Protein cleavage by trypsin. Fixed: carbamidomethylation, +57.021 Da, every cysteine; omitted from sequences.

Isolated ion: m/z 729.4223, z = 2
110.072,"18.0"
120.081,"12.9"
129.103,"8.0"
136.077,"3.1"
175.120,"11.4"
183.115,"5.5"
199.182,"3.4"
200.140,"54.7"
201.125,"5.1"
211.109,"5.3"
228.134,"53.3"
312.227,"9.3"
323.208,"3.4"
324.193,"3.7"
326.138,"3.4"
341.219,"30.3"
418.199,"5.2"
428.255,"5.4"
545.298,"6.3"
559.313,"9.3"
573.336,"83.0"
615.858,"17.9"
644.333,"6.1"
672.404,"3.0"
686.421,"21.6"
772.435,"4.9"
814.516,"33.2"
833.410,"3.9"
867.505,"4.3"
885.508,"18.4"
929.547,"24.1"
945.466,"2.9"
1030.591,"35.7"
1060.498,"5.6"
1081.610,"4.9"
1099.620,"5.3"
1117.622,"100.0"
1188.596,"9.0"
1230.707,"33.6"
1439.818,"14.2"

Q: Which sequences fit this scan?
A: NLLSTDKIPTSLR, very high

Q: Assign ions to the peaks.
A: y_1 at 175.120, int LS-H2O at 183.115, a_2 at 200.140, int LS at 201.125, b_2-NH3 at 211.109, b_2 at 228.134, b_3-H2O at 323.208, b_3-NH3 at 324.193, b_3 at 341.219, b_4 at 428.255, y_10²⁺ at 559.313, y_5 at 573.336, y_11²⁺ at 615.858, y_12²⁺ at 672.404, y_6 at 686.421, y_7 at 814.516, b_8 at 885.508, y_8 at 929.547, y_9 at 1030.591, y_10-H2O at 1099.620, y_10 at 1117.622, y_11 at 1230.707

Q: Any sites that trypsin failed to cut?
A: Missed cleavage count: 1; located after K7.